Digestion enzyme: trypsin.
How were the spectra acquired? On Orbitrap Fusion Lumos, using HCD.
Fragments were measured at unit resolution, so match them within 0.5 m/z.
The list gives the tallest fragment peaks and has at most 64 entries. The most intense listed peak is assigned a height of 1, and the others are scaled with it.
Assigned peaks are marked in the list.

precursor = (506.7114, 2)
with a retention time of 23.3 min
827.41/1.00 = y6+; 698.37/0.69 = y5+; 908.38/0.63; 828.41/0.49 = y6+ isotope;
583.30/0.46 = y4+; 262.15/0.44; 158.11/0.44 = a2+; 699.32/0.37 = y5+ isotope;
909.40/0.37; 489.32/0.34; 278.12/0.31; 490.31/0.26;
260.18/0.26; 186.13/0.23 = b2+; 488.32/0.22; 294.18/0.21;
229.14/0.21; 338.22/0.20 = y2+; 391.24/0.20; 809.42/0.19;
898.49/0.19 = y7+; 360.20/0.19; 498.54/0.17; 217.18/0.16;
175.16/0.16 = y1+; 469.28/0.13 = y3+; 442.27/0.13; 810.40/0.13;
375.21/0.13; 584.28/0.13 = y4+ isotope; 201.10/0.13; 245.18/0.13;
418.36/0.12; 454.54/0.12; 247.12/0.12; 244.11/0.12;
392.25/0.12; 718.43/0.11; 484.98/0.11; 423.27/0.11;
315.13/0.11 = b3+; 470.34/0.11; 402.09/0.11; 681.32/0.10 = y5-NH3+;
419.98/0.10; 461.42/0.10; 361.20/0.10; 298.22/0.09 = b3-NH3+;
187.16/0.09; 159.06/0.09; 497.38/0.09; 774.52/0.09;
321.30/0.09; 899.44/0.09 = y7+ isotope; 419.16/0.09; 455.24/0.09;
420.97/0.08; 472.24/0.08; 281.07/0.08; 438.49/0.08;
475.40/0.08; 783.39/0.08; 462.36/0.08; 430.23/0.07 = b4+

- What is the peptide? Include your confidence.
  NAEDNMYR
Reliability: almost certain, 99%
Close rivals: none

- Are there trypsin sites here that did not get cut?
  None were missed.

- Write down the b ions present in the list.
  b2, b3 and b4.

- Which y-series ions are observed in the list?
  y1, y2, y3, y4, y5, y6 and y7.